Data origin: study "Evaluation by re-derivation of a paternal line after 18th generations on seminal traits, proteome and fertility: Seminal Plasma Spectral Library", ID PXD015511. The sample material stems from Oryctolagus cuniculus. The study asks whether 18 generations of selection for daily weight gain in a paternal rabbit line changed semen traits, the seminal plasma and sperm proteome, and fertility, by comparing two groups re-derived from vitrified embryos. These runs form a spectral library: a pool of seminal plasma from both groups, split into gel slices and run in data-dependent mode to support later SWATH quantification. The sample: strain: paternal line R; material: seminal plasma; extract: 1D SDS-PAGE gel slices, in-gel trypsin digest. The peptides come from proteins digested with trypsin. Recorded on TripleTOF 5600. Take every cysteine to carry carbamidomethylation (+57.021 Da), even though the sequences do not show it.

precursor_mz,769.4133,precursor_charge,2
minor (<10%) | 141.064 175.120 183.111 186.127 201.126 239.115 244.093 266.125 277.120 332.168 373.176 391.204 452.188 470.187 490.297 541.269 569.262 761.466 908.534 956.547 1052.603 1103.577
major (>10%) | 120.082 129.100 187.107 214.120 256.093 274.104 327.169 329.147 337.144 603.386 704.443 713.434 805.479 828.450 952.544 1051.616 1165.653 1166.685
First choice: GTDVNVFTTILTTR
Confidence in the match: high
Other contenders: none found
Modified residues: none
Theoretical neutral mass: 1536.8148 Da
Precursor mass error: -1.8 ppm
Bonds covered: 9 of 13
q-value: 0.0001
Precursor neutral mass: 1536.812 Da
Stretches of unproven order: G1-D3, L11-T13
Peak assignments:
m/z 120.082: F immonium
m/z 141.064: b2-H2O
m/z 175.120: y1
m/z 214.120: internal-VN
m/z 256.093: b3-H2O
m/z 274.104: b3
m/z 329.147: internal-DVN
m/z 373.176: b4
m/z 470.187: b5-NH3
m/z 490.297: y4
m/z 569.262: b6-NH3
m/z 603.386: y5
m/z 704.443: y6
m/z 805.479: y7
m/z 952.544: y8
m/z 1051.616: y9
m/z 1165.653: y10